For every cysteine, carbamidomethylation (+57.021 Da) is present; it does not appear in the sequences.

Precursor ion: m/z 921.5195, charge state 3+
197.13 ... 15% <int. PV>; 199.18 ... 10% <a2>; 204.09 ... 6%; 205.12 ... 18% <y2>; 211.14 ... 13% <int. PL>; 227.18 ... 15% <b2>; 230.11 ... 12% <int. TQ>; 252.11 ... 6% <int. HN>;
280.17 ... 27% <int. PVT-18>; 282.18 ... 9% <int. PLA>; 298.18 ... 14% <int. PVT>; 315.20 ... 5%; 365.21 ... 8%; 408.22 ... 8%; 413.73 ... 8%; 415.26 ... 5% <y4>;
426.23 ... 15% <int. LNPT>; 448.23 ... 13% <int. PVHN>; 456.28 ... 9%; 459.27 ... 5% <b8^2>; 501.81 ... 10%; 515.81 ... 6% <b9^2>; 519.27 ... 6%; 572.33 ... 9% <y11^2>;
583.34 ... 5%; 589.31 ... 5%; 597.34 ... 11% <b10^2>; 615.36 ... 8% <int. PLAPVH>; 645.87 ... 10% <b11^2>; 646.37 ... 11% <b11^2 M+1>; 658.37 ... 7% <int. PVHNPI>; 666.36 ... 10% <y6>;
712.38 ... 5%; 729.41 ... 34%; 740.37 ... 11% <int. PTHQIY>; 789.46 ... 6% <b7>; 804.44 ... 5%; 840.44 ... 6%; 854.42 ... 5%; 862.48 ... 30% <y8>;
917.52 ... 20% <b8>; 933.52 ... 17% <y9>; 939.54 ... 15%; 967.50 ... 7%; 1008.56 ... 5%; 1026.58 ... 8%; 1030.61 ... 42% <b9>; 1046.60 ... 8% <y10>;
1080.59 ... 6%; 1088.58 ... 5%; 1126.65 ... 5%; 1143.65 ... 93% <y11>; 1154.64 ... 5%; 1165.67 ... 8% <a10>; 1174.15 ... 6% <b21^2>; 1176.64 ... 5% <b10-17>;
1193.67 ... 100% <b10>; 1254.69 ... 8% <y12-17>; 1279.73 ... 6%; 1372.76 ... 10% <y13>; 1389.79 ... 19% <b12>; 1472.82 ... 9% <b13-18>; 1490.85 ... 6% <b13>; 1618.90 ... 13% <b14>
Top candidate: LLLNPTHQIYPVTQPLAPVHNPISV at M+1
Probability: 0.90
PTMs: none
Formula: C129H205N33O34
Monoisotopic mass: 2760.5327 Da
Cleavages seen: 15 of 24
Protein: Beta-casein (CSN2, P05814)
Protein's organism: Homo sapiens
Measured neutral mass: 2761.537 Da (M+1 peak)
Residues the ladder does not order: L3-H7, P18-V19, H20-N21, P22-I23, S24-V25

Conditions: The sample material stems from Homo sapiens. The sample: material: breast milk. Peptide fragmentation: HCD.